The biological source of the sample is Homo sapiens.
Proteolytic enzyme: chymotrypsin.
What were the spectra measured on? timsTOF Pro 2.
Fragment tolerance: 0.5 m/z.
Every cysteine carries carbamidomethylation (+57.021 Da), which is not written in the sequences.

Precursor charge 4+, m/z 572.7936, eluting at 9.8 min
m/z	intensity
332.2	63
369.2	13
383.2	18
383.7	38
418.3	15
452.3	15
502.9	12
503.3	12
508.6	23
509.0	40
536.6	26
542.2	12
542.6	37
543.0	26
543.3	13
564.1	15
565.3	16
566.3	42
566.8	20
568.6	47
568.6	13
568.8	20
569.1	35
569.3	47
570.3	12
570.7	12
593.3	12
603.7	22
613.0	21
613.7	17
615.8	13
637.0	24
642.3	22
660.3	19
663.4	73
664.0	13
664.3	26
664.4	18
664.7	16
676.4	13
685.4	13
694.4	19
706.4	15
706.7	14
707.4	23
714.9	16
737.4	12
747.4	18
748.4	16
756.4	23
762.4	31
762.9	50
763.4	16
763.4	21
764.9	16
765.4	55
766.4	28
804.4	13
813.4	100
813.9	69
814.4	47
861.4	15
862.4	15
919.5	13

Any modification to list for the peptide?
No, nothing to report.

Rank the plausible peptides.
1. GIKHEEAPGHRPTTNPNASKF [99%]

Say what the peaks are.
- y6++, 332.2
- b7++, 383.2
- b4-H2O, 418.3
- y4, 452.3
- y14+++, 509.0
- b15+++, 542.6
- b5, 565.3
- y5, 566.3
- precursor-H2O++++, 568.6
- y6, 663.4
- b6-H2O or y12-H2O++, 676.4
- y12++, 685.4
- b6, 694.4
- b7-H2O or b14-H2O++, 747.4
- b14++, 756.4
- y14++, 762.4
- b7, 765.4
- b7 M+1, 766.4
- b15++, 813.4
- b9, 919.5

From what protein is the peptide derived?
Cysteine and glycine-rich protein 1 (CSRP1, P21291), residues 89 to 109.

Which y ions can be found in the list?
y4, y5, y6, y12 and y14.

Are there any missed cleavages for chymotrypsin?
Missed sites: 0.

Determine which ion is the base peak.
m/z 813.4 is b15++: the first 15 residues (GIKHEEAPGHRPTTN), charge 2+.